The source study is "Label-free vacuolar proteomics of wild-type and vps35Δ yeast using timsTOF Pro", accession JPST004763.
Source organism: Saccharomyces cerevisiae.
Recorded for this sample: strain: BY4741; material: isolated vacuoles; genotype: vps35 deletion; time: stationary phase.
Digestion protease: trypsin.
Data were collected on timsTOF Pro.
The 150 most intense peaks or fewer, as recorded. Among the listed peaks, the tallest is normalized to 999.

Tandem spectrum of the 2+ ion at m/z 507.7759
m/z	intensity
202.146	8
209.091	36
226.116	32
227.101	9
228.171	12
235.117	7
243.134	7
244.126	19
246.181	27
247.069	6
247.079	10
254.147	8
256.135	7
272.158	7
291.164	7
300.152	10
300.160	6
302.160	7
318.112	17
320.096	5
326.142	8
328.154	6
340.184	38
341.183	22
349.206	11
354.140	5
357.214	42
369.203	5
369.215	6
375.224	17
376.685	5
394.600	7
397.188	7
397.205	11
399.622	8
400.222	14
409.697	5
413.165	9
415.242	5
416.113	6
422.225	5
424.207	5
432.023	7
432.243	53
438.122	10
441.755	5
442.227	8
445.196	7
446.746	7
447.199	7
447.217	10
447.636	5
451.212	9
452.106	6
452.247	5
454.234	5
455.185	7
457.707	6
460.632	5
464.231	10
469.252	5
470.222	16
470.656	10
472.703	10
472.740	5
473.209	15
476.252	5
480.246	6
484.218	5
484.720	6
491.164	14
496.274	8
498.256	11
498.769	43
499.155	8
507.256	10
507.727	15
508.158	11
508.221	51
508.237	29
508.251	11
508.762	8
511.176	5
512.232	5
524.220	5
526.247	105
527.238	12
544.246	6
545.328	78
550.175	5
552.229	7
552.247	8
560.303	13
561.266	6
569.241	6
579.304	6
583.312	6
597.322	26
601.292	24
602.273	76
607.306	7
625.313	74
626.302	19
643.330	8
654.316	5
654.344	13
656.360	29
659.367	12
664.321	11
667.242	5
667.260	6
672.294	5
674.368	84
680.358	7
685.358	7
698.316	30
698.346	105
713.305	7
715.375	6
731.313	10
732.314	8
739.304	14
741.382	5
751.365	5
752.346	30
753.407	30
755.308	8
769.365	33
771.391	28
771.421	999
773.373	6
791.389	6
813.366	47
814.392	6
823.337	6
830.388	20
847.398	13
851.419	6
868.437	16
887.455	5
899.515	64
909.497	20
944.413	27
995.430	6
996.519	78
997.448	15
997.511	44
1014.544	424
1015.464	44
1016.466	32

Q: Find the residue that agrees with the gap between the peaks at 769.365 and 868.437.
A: The observed gap, 99.072, agrees with the residue mass of valine (V), 99.068.

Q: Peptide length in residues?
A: Residue count: 9.

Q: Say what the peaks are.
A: 246.18 y2, 375.22 y3, 432.24 y4, 545.33 y5, 674.37 y6, 771.42 y7, 899.52 y8, 244.13 b2, 470.22 b4, 583.31 b5, 769.37 b7, 868.44 b8, 228.17 y2-H2O, 357.21 y3-H2O, 656.36 y6-H2O, 753.41 y7-H2O, 226.12 b2-H2O, 227.10 b2-NH3, 751.37 b7-H2O, 752.35 b7-NH3, 442.23 a4, 498.77 precursor-H2O++, 1014.54 precursor, 243.13 int(EL), 300.15 int(ELG), 340.18 int(PEL), 397.21 int(PELG), 526.25 int(PELGE), 625.31 int(PELGEV)

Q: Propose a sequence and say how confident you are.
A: DKPELGEVK - 99%

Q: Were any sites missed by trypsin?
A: None present.

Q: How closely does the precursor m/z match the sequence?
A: The m/z should be 507.7769 in theory, so the error is -2.0 ppm.